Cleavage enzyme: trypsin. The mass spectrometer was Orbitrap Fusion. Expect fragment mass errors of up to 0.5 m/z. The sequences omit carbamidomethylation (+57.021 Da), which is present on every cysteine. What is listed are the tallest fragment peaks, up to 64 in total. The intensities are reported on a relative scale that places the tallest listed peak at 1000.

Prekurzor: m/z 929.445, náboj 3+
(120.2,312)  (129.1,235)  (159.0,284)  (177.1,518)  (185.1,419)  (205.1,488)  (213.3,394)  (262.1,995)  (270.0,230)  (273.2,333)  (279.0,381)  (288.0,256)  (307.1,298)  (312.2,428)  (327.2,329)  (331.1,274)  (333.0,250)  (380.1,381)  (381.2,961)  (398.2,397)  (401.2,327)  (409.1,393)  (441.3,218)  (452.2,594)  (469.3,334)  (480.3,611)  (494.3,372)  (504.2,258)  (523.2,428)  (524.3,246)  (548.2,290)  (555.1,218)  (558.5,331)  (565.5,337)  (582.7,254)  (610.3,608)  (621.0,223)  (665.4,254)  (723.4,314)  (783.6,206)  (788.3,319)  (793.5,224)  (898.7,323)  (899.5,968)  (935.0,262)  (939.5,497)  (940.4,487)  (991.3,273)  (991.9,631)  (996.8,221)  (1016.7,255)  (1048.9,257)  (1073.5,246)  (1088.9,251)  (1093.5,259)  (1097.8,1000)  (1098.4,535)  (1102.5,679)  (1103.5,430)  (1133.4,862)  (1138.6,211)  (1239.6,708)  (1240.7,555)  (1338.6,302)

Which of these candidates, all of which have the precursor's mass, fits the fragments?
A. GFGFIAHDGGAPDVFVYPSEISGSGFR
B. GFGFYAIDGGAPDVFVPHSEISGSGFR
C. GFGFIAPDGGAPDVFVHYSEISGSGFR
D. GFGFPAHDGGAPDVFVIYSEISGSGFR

The answer is C. Series b and y, matched ions: 11 for A, 8 for B, 16 for C and 9 for D.

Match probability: 0.99
Fragment matches: immonium F (120.2) | a2 (177.1) | b2 (205.1) | b3 (262.1) | b4 (409.1) | b5-H2O (504.2) | y5 (523.2) | y6 (610.3) | y7 (723.4) | y16++ (898.7) | y9 (939.5) | y19++ (991.9) | y20++ (1048.9) | y21++ (1097.8) | y10 (1102.5) | y10 isotope (1103.5) | y22++ (1133.4) | y11 (1239.6) | y11 isotope (1240.7) | y12 (1338.6)